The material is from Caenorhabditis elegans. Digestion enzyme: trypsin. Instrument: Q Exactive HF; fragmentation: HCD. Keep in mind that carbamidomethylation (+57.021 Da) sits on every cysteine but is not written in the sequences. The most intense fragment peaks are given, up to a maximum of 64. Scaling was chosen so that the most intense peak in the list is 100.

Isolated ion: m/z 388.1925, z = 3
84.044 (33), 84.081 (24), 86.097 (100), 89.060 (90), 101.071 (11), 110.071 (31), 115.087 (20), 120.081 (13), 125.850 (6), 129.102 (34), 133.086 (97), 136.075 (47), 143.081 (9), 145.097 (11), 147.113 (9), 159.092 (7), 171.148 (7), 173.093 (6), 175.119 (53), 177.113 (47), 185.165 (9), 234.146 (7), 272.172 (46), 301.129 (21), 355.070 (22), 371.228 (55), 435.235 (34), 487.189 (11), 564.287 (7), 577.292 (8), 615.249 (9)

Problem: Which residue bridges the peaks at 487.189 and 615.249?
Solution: The match is glutamine (Q): gap 128.060, residue mass 128.059.

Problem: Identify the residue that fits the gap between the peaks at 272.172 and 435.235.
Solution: The peaks are 163.063 apart, matching tyrosine (Y) with residue mass 163.063.

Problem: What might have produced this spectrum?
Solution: HYADQLYPR
Est. probability: 99%

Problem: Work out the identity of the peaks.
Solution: y1 (175.12), y2 (272.17), y3 (435.24), b2 (301.13), b4 (487.19), b5 (615.25), Q-NH3 immonium (84.04), L/I immonium (86.10), Q immonium (101.07), H immonium (110.07), Y immonium (136.08)

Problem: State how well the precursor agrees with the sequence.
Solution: Calc. m/z 388.1928, error -0.9 ppm.

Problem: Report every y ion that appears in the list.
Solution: y1, y2 and y3.

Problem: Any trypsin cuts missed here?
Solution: No, none.